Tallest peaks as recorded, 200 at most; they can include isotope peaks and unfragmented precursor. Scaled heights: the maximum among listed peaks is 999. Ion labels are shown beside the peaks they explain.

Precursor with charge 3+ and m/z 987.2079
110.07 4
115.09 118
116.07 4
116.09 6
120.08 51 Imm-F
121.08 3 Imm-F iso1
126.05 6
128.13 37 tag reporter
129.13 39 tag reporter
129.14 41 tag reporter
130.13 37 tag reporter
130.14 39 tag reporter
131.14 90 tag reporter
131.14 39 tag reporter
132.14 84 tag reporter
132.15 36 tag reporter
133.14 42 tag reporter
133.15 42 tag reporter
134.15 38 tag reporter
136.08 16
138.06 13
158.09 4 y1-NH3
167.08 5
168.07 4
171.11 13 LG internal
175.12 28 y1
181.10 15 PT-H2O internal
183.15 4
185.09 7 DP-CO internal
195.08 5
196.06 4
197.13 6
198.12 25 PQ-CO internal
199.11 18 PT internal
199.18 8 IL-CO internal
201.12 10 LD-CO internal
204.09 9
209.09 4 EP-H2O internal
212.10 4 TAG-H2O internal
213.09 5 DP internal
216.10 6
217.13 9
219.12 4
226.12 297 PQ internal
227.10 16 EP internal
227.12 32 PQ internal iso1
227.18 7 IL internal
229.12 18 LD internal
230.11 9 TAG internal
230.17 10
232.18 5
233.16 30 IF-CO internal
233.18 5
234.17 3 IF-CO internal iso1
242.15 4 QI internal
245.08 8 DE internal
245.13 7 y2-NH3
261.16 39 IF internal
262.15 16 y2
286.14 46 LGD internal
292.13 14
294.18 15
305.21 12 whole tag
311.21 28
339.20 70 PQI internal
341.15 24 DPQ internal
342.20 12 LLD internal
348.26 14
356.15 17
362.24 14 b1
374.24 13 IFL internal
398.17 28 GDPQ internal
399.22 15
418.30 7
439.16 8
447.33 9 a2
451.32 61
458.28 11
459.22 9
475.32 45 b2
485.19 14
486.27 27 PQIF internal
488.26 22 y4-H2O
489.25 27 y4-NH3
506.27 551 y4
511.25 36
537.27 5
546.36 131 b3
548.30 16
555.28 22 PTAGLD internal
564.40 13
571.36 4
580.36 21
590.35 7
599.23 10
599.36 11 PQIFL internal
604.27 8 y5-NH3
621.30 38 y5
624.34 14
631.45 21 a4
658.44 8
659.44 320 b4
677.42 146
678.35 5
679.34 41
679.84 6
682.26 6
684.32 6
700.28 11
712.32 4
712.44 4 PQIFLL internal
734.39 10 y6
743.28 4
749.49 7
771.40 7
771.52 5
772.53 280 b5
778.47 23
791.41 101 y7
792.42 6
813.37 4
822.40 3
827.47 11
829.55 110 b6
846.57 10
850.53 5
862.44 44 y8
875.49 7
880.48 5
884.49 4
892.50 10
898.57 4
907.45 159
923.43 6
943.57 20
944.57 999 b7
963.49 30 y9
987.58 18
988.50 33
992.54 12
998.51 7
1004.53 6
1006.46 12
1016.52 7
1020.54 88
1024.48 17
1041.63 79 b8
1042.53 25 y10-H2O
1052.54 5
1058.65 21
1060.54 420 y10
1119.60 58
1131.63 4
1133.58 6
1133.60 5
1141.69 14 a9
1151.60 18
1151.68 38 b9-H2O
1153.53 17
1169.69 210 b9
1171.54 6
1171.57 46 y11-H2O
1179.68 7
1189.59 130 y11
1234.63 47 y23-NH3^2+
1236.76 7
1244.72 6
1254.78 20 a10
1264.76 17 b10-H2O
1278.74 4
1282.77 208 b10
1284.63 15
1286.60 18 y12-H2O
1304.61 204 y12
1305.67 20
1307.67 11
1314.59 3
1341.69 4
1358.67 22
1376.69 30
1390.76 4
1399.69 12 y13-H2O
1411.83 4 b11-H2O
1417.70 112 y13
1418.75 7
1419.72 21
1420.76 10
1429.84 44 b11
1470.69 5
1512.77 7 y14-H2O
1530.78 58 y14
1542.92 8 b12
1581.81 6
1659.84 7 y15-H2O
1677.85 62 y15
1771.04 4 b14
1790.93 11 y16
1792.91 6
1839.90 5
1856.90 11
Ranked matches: {"[+304.2071]-GIAILGDPQIFLLDEPTAGLDPFSR": 0.99}
Chemical formula: C130[13C]7H216N30[15N]2O40
Calculated monoisotopic mass: 2958.6027 Da
Mass error: -0.3 ppm
Intensity explained: 79%
Bond coverage: 23 of 24
Protein match: ATP-binding cassette, subfamily A (ABC1), member 8a (Abca8a, D3ZCF8)
Protein positions: 632-656
Neutral mass: 2958.602 Da

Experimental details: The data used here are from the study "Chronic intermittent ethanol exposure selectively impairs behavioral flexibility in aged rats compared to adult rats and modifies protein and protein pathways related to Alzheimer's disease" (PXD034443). Taxonomy: Rattus norvegicus. Recorded for this sample: material: hippocampus; time: aged (70 weeks old at start); tmt mix: ethanol gavage and water gavage rats; fraction: 7. Peptides were produced with trypsin as the protease. The peptides were measured on Q Exactive HF.